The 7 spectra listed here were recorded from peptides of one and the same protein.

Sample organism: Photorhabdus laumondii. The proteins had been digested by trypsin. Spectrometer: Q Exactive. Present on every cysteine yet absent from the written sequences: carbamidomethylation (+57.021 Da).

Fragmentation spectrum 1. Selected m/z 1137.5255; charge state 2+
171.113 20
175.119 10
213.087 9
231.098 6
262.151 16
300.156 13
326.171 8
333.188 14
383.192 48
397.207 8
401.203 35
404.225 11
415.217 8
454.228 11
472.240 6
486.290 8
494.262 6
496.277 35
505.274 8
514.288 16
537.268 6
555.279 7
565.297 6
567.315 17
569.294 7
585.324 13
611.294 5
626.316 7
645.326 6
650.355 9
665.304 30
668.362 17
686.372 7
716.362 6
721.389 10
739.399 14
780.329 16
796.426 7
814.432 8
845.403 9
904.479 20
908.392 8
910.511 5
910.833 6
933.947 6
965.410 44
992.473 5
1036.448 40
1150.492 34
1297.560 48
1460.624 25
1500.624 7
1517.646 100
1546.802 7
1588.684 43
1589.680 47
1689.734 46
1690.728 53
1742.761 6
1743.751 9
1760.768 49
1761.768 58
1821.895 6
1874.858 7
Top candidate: AVETIATAGYFNAGQDCTAASR
Certainty: 99%
Peak labels:
- 175.119: y1 +R
- 262.151: y2 +S
- 333.188: y3 +A
- 404.225: y4 +A
- 505.274: y5 +T
- 665.304: y6 +C
- 780.329: y7 +D
- 908.392: y8 +Q
- 965.410: y9 +G
- 1036.448: y10 +A
- 1150.492: y11 +N
- 1297.560: y12 +F
- 1460.624: y13 +Y
- 1517.646: y14 +G
- 1588.684: y15 +A
- 1689.734: y16 +T
- 1760.768: y17 +A
- 171.113: b2 +AV
- 300.156: b3 +E
- 401.203: b4 +T
- 514.288: b5 +I
- 585.324: b6 +A
- 686.372: b7 +T
- 814.432: b9 +AG
- 1500.624: y14-17
- 1742.761: y17-18
- 1743.751: y17-17
- 383.192: b4-18
- 496.277: b5-18
- 567.315: b6-18
- 668.362: b7-18
- 739.399: b8-18
- 796.426: b9-18
- 486.290: a5
- 213.087: int. ET-18
- 231.098: int. ET
- 415.217: int. ETIA
- 1589.680: y15 isotope
- 1690.728: y16 isotope
- 1761.768: y17 isotope

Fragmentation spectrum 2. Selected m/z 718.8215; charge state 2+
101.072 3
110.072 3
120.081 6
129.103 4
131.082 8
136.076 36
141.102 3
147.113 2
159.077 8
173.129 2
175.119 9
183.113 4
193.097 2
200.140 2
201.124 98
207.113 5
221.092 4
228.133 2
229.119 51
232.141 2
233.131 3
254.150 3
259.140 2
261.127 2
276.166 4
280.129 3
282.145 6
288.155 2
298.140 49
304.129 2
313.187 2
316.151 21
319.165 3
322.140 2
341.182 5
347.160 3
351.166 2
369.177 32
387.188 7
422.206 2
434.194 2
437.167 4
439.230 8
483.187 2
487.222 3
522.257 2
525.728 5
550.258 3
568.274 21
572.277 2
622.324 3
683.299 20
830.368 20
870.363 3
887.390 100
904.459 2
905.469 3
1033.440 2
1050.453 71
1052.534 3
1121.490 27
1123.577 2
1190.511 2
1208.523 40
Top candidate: DLSAYGFDEYTR
Certainty: 99%
Peak labels:
- 175.119: y1 +R
- 276.166: y2 +T
- 439.230: y3 +Y
- 568.274: y4 +E
- 683.299: y5 +D
- 830.368: y6 +F
- 887.390: y7 +G
- 1050.453: y8 +Y
- 525.728: y8^2
- 1121.490: y9 +A
- 1208.523: y10 +S
- 229.119: b2 +DL
- 316.151: b3 +S
- 387.188: b4 +A
- 259.140: y2-17
- 422.206: y3-17
- 550.258: y4-18
- 870.363: y7-17
- 1190.511: y10-18
- 298.140: b3-18
- 369.177: b4-18
- 201.124: a2
- 288.155: a3
- 131.082: int. SA-28
- 159.077: int. SA
- 193.097: int. YG-28
- 221.092: int. YG
- 304.129: int. SAY-18
- 322.140: int. SAY
- 483.187: int. YGFD
- 120.081: imm. F
- 136.076: imm. Y

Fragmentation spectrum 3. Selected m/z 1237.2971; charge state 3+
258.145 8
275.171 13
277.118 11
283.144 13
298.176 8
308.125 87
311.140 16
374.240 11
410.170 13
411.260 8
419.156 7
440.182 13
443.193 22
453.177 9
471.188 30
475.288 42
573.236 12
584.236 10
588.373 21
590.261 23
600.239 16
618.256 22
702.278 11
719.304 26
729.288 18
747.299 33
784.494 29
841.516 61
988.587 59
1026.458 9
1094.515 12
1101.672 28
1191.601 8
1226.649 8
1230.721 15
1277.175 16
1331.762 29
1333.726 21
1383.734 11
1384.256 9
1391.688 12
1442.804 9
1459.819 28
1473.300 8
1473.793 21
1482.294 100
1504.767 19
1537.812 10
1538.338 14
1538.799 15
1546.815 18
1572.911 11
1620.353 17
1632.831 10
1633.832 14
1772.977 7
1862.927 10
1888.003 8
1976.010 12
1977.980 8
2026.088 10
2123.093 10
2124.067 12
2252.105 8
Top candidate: SGYYFEPTVITGLEQHDEAIQTEIFGPVITVQK
Certainty: 99%
Peak labels:
- 275.171: y2 +QK
- 374.240: y3 +V
- 475.288: y4 +T
- 588.373: y5 +I
- 784.494: y7 +PV
- 841.516: y8 +G
- 988.587: y9 +F
- 1101.672: y10 +I
- 1230.721: y11 +E
- 1331.762: y12 +T
- 1459.819: y13 +Q
- 1572.911: y14 +I
- 1772.977: y16 +EA
- 1888.003: y17 +D
- 1226.649: y22^2
- 1277.175: y23^2 +T
- 1482.294: y27^2
- 1546.815: y28^2 +E
- 1620.353: y29^2 +F
- 308.125: b3 +SGY
- 471.188: b4 +Y
- 618.256: b5 +F
- 747.299: b6 +E
- 258.145: y2-17
- 1442.804: y13-17
- 1473.300: y27-18^2
- 1473.793: y27-17^2
- 1537.812: y28-18^2
- 453.177: b4-18
- 600.239: b5-18
- 729.288: b6-18
- 1026.458: b9-18
- 443.193: a4
- 590.261: a5
- 719.304: a6
- 277.118: int. FE
- 283.144: int. YF-28
- 298.176: int. PTV
- 311.140: int. YF
- 411.260: int. PTVI
- 440.182: int. YFE
- 1538.338: y28-18^2 isotope

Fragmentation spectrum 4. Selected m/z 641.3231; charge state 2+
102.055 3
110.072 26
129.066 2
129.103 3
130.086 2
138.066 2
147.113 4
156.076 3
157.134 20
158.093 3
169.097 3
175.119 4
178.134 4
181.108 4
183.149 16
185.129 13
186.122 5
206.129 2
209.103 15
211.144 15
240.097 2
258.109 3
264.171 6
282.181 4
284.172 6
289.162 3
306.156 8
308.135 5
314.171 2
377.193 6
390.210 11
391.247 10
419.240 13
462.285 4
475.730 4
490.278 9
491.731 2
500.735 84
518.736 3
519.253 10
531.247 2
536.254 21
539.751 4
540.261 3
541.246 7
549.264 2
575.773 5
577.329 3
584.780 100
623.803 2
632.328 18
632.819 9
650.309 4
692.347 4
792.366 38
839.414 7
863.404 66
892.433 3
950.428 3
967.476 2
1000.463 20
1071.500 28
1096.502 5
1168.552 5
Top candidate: LPAHACIETGGR
Certainty: 99%
Peak labels:
- 175.119: y1 +R
- 289.162: y3 +GG
- 390.210: y4 +T
- 519.253: y5 +E
- 792.366: y7 +CI
- 863.404: y8 +A
- 1000.463: y9 +H
- 500.735: y9^2
- 1071.500: y10 +A
- 536.254: y10^2
- 1168.552: y11 +P
- 584.780: y11^2
- 211.144: b2 +LP
- 282.181: b3 +A
- 419.240: b4 +H
- 490.278: b5 +A
- 650.309: b6 +C
- 892.433: b8 +IE
- 158.093: y1-17
- 491.731: y9-18^2
- 575.773: y11-18^2
- 264.171: b3-18
- 183.149: a2
- 391.247: a4
- 462.285: a5
- 169.097: int. PA
- 181.108: int. AH-28
- 209.103: int. AH
- 306.156: int. PAH
- 377.193: int. PAHA
- 102.055: imm. E
- 110.072: imm. H

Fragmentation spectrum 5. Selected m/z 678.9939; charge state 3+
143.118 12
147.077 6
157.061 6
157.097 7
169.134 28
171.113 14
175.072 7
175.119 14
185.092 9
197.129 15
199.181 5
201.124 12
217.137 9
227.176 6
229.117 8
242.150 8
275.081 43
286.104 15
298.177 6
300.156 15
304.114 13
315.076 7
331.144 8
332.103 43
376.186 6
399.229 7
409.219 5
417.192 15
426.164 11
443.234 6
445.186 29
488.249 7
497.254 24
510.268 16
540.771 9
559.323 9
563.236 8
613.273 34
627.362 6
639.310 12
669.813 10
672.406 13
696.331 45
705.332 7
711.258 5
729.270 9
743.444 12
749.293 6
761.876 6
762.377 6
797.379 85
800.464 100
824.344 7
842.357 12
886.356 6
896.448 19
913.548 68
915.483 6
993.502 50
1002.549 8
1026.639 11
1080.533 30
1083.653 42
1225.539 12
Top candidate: SSEYFDLISPVTGETYAR
Certainty: 99%
Peak labels:
- 175.119: y1 +R
- 409.219: y3 +YA
- 510.268: y4 +T
- 639.310: y5 +E
- 696.331: y6 +G
- 797.379: y7 +T
- 896.448: y8 +V
- 993.502: y9 +P
- 497.254: y9^2
- 1080.533: y10 +S
- 540.771: y10^2
- 175.072: b2 +SS
- 304.114: b3 +E
- 729.270: b6 +YFD
- 842.357: b7 +L
- 488.249: y9-18^2
- 157.061: b2-18
- 286.104: b3-18
- 711.258: b6-18
- 824.344: b7-18
- 147.077: a2
- 298.177: int. ISP
- 376.186: int. FDL
- 426.164: int. YFD

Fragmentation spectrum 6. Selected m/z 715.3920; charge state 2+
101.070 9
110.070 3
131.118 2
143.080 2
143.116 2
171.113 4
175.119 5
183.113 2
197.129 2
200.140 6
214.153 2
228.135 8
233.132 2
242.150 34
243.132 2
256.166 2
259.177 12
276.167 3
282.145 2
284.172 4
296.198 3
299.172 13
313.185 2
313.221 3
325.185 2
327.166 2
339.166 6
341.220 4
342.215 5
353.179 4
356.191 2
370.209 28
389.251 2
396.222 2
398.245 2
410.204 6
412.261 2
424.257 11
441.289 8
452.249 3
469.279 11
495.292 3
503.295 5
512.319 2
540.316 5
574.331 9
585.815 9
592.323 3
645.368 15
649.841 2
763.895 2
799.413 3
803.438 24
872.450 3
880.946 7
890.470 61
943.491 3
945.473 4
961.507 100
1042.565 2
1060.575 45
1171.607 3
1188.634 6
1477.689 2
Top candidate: AGLQVASSAAANLTR
Certainty: 99%
Peak labels:
- 175.119: y1 +R
- 276.167: y2 +T
- 389.251: y3 +L
- 503.295: y4 +N
- 574.331: y5 +A
- 645.368: y6 +A
- 803.438: y8 +SA
- 890.470: y9 +S
- 961.507: y10 +A
- 1060.575: y11 +V
- 1188.634: y12 +Q
- 242.150: b3 +AGL
- 370.209: b4 +Q
- 469.279: b5 +V
- 540.316: b6 +A
- 943.491: y10-18
- 1042.565: y11-18
- 1171.607: y12-17
- 585.815: y12-18^2
- 353.179: b4-17
- 452.249: b5-17
- 101.070: a2
- 214.153: a3
- 342.215: a4
- 441.289: a5
- 512.319: a6
- 143.080: int. AA
- 143.116: int. GL-28
- 171.113: int. GL
- 200.140: int. QV-28
- 228.135: int. QV
- 299.172: int. GLQ
- 341.220: int. LQV
- 398.245: int. GLQV
- 412.261: int. LQVA

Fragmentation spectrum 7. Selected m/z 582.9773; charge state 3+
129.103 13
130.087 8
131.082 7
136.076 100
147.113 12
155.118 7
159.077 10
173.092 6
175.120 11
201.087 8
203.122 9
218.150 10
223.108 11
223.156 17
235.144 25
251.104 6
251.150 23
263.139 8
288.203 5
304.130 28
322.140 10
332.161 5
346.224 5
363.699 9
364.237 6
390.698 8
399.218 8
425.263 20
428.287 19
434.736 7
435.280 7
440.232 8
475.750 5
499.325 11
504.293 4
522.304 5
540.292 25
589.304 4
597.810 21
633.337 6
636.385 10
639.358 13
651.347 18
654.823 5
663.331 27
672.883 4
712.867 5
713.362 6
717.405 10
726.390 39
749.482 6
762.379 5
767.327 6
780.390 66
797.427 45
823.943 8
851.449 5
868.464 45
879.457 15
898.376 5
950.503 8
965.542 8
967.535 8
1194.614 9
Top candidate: HLIASEEVAASVDHIR
Certainty: 99%
Peak labels:
- 175.120: y1 +R
- 288.203: y2 +I
- 425.263: y3 +H
- 540.292: y4 +D
- 639.358: y5 +V
- 726.390: y6 +S
- 363.699: y6^2
- 797.427: y7 +A
- 399.218: y7^2
- 868.464: y8 +A
- 434.736: y8^2
- 967.535: y9 +V
- 251.150: b2 +HL
- 364.237: b3 +I
- 522.304: b5 +AS
- 651.347: b6 +E
- 780.390: b7 +E
- 390.698: b7^2
- 879.457: b8 +V
- 440.232: b8^2
- 950.503: b9 +A
- 475.750: b9^2
- 346.224: b3-18
- 504.293: b5-18
- 633.337: b6-18
- 762.379: b7-18
- 223.156: a2
- 131.082: int. AS-28
- 159.077: int. AS

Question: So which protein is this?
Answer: Salicylaldehyde dehydrogenase (GPY51_03970, A0A6L9JIT4).

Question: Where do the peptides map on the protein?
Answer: SSEYFDLISPVTGETYAR (19-36), HLIASEEVAASVDHIR (98-113), AGLQVASSAAANLTR (231-245), AVETIATAGYFNAGQDCTAASR (267-288), LPAHACIETGGR (341-352), SGYYFEPTVITGLEQHDEAIQTEIFGPVITVQK (357-389), DLSAYGFDEYTR (456-467).

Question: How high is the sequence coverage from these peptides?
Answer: 27% of the protein: 128 of 476 residues.